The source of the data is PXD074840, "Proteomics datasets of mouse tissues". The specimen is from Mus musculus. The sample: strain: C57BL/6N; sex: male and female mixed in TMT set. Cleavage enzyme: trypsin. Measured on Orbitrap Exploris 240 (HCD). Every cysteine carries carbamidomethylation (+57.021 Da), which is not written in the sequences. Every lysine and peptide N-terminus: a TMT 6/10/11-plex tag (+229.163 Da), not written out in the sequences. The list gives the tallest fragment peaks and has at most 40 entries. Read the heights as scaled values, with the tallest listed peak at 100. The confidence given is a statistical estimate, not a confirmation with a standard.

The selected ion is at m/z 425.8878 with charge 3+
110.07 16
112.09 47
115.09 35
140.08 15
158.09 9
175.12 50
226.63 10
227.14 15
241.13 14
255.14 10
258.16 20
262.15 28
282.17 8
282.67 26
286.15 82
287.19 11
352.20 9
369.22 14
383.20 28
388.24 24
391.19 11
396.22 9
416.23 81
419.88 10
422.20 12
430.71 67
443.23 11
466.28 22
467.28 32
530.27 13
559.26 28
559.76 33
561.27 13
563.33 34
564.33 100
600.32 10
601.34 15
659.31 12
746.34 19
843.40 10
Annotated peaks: 175.12: y1; 262.15: y2; 391.19: y3; 430.71: y7²⁺; 287.19: b1; 416.23: b2; 600.32: b4; 443.23: b6²⁺; 158.09: y1-NH3; 530.27: y4-NH3; 659.31: y5-NH3; 746.34: y6-NH3; 843.40: y7-NH3; 422.20: y7-NH3²⁺; 388.24: a2; 419.88: precursor-H2O³⁺; 112.09: imm. R-NH3
Shortlist: {"GEPSERESR": "99%"}
Formula: C48[13C]4H87N16[15N]O20
Calculated monoisotopic mass: 1274.6418 Da
Intensity explained: 42%
Bond coverage: 6 of 8
Measured neutral mass: 1274.642 Da